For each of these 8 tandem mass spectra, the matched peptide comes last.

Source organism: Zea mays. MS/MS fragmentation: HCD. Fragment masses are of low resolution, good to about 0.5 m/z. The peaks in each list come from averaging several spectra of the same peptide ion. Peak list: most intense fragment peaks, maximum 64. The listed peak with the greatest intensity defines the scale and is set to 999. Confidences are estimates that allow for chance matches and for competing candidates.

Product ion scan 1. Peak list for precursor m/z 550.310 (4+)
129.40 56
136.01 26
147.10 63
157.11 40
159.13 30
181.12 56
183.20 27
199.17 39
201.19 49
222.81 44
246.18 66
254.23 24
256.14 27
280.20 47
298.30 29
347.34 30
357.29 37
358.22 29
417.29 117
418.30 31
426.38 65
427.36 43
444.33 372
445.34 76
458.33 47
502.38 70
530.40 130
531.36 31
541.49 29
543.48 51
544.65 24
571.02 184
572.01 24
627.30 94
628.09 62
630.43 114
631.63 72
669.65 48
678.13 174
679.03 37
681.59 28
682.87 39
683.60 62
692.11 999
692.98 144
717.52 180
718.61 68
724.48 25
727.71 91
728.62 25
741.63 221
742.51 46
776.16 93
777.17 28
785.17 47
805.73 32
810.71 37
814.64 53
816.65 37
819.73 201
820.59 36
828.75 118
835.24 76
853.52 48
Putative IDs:
#1 RPYIPLERDLEVSSVPTVK (0.99)
Peak annotations: 692.11 -> b11++ | 444.33 -> y4 | 741.63 -> b12++ | 819.73 -> b14-H2O++ | 571.02 -> b9++ | 717.52 -> y7 | 530.40 -> b4 | 828.75 -> b14++ | 417.29 -> b3 | 630.43 -> y6 | 627.30 -> b10++ or b5 | 776.16 -> b13-H2O++ | 445.34 -> y4 13C | 718.61 -> y7 13C | 246.18 -> y2 | 147.10 -> y1 | 543.48 -> y5 | 418.30 -> b3 13C | 531.36 -> b4 13C | 347.34 -> y3 | 254.23 -> b2 | 544.65 -> y5 13C

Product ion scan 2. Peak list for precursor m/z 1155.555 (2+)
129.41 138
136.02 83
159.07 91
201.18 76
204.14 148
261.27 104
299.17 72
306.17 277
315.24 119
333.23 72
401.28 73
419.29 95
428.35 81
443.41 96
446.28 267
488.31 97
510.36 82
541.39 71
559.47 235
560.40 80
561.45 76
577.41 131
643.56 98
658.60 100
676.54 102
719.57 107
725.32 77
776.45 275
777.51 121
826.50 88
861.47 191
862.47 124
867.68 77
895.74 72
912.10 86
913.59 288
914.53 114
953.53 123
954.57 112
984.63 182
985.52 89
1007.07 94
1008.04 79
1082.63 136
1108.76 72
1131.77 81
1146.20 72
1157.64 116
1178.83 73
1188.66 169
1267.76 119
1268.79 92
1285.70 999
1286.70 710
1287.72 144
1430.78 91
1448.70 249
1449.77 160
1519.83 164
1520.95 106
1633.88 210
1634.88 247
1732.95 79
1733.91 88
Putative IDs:
#1 SAFLSAVN[+0.9840]AYPGFAHGGTEVEGK (0.99)
Peak annotations: 1285.70 -> y13 | 1286.70 -> y13 13C | 913.59 -> y9 | 306.17 -> b3 | 776.45 -> y8 | 1448.70 -> y14 | 1634.88 -> y16 | 559.47 -> b6-H2O | 984.63 -> y10 | 1188.66 -> y12 | 1519.83 -> y15 | 1449.77 -> y14 13C | 204.14 -> y2 | 1082.63 -> b22++ | 577.41 -> b6 | 862.47 -> b9 | 777.51 -> y8 13C | 1267.76 -> y13-H2O | 315.24 -> y3-H2O | 914.53 -> y9 13C | 719.57 -> y7 | 1520.95 -> y15 13C | 676.54 -> b7 | 643.56 -> y13++ | 488.31 -> b5-H2O | 419.29 -> b4 | 1268.79 -> y13-H2O 13C | 159.07 -> b2 | 1430.78 -> y14-H2O | 985.52 -> y10 13C | 1733.91 -> y17 | 136.02 -> imm(Y) | 1131.77 -> y11 | 560.40 -> b6-H2O 13C | 1732.95 -> b18-NH3 | 867.68 -> y17++ | 725.32 -> y14++ | 401.28 -> b4-H2O | 333.23 -> y3

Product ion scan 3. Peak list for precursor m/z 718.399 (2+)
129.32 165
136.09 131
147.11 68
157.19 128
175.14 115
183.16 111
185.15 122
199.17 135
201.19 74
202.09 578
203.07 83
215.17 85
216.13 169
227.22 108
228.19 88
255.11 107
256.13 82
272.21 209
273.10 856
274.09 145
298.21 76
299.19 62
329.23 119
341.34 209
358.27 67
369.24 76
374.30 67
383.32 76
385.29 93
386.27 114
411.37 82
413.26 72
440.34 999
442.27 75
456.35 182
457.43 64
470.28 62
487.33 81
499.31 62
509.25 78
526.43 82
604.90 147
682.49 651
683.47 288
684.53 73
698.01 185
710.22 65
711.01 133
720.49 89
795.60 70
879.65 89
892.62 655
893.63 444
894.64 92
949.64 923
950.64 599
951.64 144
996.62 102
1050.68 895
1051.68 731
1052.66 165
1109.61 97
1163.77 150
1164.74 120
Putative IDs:
#1 SNALTGPIPEALPR (0.99)
Peak annotations: 949.64 -> y9 | 1050.68 -> y10 | 273.10 -> b3 | 892.62 -> y8 | 682.49 -> y6 | 950.64 -> y9 13C | 202.09 -> b2 | 893.63 -> y8 13C | 683.47 -> y6 13C | 272.21 -> y2 | 456.35 -> y4 | 1163.77 -> y11 | 157.19 -> y1-H2O | 185.15 -> b2-NH3 | 1164.74 -> b12 | 175.14 -> y1 | 386.27 -> b4 | 255.11 -> b3-H2O | 385.29 -> y3 | 487.33 -> b5 | 369.24 -> b4-NH3 | 795.60 -> y7 | 358.27 -> a4 | 457.43 -> y4 13C | 470.28 -> b5-NH3

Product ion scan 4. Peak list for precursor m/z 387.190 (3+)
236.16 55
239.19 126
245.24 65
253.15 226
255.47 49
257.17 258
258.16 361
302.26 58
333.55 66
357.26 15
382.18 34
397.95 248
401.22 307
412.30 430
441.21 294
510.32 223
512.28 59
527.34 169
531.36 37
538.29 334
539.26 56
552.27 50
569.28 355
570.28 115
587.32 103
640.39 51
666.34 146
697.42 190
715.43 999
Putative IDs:
#1 SLFPGMDHQK (0.90)
Peak annotations: 715.43 -> y6 | 412.30 -> y3 | 258.16 -> y2-NH3 | 257.17 -> y2-H2O | 397.95 -> y7-H2O++ | 510.32 -> y4-NH3 | 697.42 -> y6-H2O | 527.34 -> y4 | 239.19 -> y6+++ | 640.39 -> y5-H2O

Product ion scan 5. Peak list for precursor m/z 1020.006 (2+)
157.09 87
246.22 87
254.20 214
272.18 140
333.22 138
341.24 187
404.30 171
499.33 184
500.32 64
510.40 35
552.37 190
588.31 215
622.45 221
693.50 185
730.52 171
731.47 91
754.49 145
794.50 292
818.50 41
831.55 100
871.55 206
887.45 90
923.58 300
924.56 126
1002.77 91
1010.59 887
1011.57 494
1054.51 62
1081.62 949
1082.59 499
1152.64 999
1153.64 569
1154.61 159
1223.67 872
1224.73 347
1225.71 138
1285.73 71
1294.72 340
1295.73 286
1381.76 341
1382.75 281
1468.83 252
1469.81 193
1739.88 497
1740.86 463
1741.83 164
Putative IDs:
#1 SIVPSSSSAAAASETAAFASAR (0.99)
Peak annotations: 1152.64 -> y12 | 1081.62 -> y11 | 1010.59 -> y10 | 1223.67 -> y13 | 1153.64 -> y12 13C | 1082.59 -> y11 13C | 1739.88 -> y19 | 1740.86 -> y19 13C | 1224.73 -> y13 13C | 1381.76 -> y15 | 1294.72 -> y14 | 923.58 -> y9 | 794.50 -> y8 | 1295.73 -> y14 13C | 1382.75 -> y15 13C | 1468.83 -> y16 | 622.45 -> y6 | 1469.81 -> y16 13C | 693.50 -> y7 | 404.30 -> y4 | 272.18 -> a3 | 333.22 -> y3 | 924.56 -> y9 13C | 887.45 -> b10 | 246.22 -> y2 | 818.50 -> b18++

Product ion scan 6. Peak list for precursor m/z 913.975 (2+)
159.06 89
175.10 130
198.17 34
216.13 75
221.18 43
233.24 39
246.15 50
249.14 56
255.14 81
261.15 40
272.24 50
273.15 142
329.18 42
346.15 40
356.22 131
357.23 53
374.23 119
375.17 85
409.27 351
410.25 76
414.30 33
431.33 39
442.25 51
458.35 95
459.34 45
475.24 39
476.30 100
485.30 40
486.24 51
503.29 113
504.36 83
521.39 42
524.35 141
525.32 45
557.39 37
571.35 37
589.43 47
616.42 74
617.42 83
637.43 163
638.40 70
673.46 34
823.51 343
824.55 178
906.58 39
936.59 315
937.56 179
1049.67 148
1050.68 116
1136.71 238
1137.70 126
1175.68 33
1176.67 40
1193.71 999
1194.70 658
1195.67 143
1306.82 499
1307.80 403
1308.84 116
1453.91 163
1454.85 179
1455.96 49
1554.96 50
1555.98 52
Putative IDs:
#1 TGNTFLGSLLWIDYAR (0.99)
Peak annotations: 1193.71 -> y10 | 1194.70 -> y10 13C | 1306.82 -> y11 | 1307.80 -> y11 13C | 409.27 -> y3 | 823.51 -> y6 | 936.59 -> y7 | 1136.71 -> y9 | 937.56 -> y7 13C | 1454.85 -> y12 13C | 824.55 -> y6 13C | 1453.91 -> y12 | 637.43 -> y5 | 1049.67 -> y8 | 273.15 -> b3 | 524.35 -> y4 | 356.22 -> b4-H2O | 175.10 -> y1 | 1137.70 -> y9 13C | 374.23 -> b4 | 1050.68 -> y8 13C | 503.29 -> b5-H2O | 617.42 -> b6-NH3 | 255.14 -> b3-H2O | 410.25 -> y3 13C | 616.42 -> b6-H2O | 638.40 -> y5 13C | 1555.98 -> y13 13C | 1554.96 -> y13 | 246.15 -> y2 | 525.32 -> y4 13C | 521.39 -> b5 | 1176.67 -> y10-NH3 | 673.46 -> b7-H2O | 1175.68 -> y10-H2O

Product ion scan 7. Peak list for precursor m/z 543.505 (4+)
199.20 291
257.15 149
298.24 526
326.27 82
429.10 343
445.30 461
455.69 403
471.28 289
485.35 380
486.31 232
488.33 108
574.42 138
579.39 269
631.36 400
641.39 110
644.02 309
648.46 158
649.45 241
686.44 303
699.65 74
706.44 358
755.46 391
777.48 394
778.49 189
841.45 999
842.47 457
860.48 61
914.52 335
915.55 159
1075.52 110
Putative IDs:
#1 SIHFSNSNPLC[+57.0215]HAFDPEAK (0.90)
Peak annotations: 777.48 -> y7 | 755.46 -> b7-H2O | 485.35 -> b4 | 706.44 -> y6 | 429.10 -> y11+++ | 914.52 -> y8 | 686.44 -> b6 | 778.49 -> y7 13C | 915.55 -> y8 13C | 699.65 -> y12++

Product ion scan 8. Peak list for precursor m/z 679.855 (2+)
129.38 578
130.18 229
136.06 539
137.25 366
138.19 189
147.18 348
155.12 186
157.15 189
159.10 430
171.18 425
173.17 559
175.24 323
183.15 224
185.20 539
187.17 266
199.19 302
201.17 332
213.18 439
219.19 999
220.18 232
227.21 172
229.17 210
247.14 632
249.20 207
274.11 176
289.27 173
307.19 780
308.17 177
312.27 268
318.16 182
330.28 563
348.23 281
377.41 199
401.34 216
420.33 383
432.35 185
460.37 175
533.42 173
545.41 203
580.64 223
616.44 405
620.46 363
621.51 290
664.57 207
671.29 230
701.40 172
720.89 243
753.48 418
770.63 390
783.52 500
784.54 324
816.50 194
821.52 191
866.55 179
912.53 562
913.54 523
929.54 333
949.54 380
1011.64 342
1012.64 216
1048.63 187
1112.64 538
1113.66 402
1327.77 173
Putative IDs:
#1 VFTVEYSLIC[+57.0215]K (0.99)
Peak annotations: 219.19 -> a2 | 307.19 -> y2 | 247.14 -> b2 | 330.28 -> b3-H2O | 912.53 -> y7 | 136.06 -> imm(Y) | 1112.64 -> y9 | 783.52 -> y6 | 1113.66 -> y9 13C | 420.33 -> y3 | 620.46 -> y5 | 147.18 -> y1 | 1011.64 -> y8 | 784.54 -> y6 13C | 348.23 -> b3 | 1012.64 -> y8 13C | 229.17 -> b2-H2O | 289.27 -> y2-H2O | 533.42 -> y4